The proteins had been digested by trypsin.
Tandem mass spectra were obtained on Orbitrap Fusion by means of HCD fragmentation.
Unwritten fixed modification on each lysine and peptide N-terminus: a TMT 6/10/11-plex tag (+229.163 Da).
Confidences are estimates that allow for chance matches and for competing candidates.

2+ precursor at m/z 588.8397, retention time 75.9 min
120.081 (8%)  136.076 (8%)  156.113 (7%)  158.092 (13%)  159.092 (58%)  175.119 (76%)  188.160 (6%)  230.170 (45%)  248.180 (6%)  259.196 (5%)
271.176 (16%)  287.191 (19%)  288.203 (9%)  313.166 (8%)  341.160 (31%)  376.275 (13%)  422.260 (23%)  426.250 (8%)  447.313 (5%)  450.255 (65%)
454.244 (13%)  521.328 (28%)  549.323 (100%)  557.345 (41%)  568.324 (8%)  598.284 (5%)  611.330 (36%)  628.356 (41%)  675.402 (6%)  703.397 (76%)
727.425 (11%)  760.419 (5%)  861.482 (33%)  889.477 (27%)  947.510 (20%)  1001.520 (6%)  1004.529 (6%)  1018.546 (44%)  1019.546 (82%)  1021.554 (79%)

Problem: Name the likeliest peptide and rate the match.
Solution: GYVPGWLR (confidence 0.99)

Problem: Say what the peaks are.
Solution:
mz,ion
136.076,imm(Y)
158.092,y1-NH3
159.092,imm(W)
175.119,y1
230.170,tag ion
259.196,a1
271.176,y2-NH3
287.191,b1
288.203,y2
341.160,internal PGW
422.260,a2
450.255,b2
454.244,internal PGWL
521.328,a3
549.323,b3
611.330,y5-NH3
628.356,y5
675.402,a5
703.397,b5
727.425,y6
861.482,a6
889.477,b6

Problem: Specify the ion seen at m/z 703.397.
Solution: The annotation at m/z 703.397 is b5, which stands for the first 5 residues (GYVPG), charge 1+.